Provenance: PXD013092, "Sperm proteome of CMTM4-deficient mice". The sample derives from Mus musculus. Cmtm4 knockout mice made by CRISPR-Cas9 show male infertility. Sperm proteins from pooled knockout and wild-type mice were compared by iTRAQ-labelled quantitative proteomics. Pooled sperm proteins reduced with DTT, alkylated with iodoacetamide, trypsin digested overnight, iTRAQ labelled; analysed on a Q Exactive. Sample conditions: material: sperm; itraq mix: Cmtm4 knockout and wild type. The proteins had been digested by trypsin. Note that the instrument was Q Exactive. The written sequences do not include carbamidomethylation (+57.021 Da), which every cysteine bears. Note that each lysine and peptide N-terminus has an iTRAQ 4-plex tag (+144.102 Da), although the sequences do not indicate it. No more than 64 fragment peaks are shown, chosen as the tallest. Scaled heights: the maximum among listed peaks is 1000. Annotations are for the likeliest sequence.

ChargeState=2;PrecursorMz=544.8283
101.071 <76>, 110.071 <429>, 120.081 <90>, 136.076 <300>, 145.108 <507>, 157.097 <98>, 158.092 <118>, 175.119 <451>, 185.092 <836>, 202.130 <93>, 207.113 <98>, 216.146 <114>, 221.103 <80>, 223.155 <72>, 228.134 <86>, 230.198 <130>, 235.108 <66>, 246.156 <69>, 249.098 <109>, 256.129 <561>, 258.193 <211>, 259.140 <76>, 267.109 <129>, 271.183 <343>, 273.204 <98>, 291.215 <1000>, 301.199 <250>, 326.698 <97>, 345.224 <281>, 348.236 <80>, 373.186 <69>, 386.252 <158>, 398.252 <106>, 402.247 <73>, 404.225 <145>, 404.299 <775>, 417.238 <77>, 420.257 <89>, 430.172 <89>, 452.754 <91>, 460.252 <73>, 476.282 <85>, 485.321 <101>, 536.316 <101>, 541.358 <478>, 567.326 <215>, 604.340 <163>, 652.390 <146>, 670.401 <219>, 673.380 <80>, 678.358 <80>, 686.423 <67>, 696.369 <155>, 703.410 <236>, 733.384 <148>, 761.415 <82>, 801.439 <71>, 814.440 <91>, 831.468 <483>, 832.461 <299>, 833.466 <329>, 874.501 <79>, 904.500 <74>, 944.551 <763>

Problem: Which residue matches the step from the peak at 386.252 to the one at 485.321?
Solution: That is a gap of 99.069, so it matches valine (V) (residue mass 99.068).

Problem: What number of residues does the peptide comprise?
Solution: Number of residues: 8.

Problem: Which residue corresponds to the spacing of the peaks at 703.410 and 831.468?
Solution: The separation is 128.058, consistent with glutamine (Q) at residue mass 128.059.

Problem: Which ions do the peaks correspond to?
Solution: tag ion at 145.108, y7 at 831.468, y1 at 175.119, y6 at 703.410, b1 at 258.193, y5 at 604.340, b2 at 386.252, a1 at 230.198, y1-NH3 at 158.092, b3 at 485.321, precursor-NH3++ at 536.316, y7-NH3 at 814.440, y4 at 476.282, immonium Q at 101.071, y2-NH3 at 259.140

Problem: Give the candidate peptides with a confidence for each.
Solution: LQVQSLTR
ID confidence: almost certain
Other possibilities: none found

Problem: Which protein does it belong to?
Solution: Coiled-coil domain containing 166 (Ccdc166, S4R181), residues 191 to 198.

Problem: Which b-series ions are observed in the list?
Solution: b1, b2 and b3.